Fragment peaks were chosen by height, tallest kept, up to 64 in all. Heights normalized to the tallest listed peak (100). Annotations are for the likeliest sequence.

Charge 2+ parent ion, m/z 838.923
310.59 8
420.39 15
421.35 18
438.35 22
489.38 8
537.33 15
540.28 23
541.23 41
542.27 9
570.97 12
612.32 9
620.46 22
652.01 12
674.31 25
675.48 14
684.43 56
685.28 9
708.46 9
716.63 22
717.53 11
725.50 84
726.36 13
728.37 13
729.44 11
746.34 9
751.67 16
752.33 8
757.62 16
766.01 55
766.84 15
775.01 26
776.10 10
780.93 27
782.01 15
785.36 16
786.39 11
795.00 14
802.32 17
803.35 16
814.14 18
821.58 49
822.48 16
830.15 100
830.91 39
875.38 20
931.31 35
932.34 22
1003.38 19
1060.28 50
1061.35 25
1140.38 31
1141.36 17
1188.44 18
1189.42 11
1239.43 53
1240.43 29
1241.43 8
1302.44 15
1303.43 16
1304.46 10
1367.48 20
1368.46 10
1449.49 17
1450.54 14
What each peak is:
* 537.33 = y4
* 674.31 = y5 +H
* 802.32 = y6 +Q
* 931.31 = y7 +E
* 1060.28 = y8 +E
* 1188.44 = y9 +K
* 1302.44 = y10 +N
* 652.01 = y10^2+
* 1449.49 = y11 +F
* 725.50 = y11^2+
* 489.38 = b4
* 746.34 = b6 +KE
* 875.38 = b7 +E
* 1003.38 = b8 +Q
* 1140.38 = b9 +H
* 1239.43 = b10 +V
* 1367.48 = b11 +Q
* 684.43 = b11^2+
* 766.01 = b12^2+ +Y
* 728.37 = b6-H2O
* 830.15 = parent-H2O^2+
* 675.48 = y5 M+1
* 932.34 = y7 M+1
* 1061.35 = y8 M+1
* 1141.36 = b9 M+1
* 1189.42 = y9 M+1
* 1240.43 = b10 M+1
* 1368.46 = b11 M+1
* 1450.54 = y11 M+1
Assignment: VQFNKEEQHVQYK
Estimated confidence: very high
Close rivals: none in contention
Mods: none
Molecular formula: C75H113N21O23
Calculated monoisotopic mass: 1675.8318 Da
Bond coverage: 11 of 12
Observed mass: 1675.831 Da
Stretches of unproven order: V1-Q2

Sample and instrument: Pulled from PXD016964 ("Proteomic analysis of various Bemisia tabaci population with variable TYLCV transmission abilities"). The biological source of the sample is Bemisia tabaci. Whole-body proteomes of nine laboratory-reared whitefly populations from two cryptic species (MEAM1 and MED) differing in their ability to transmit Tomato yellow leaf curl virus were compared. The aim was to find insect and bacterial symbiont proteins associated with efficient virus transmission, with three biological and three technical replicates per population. Conditions of this sample: material: whole adult insects; medium: cotton seedlings. Digested with trypsin. Spectra were acquired on LTQ Orbitrap Velos. MS2 resolution: low (0.5 m/z tolerance).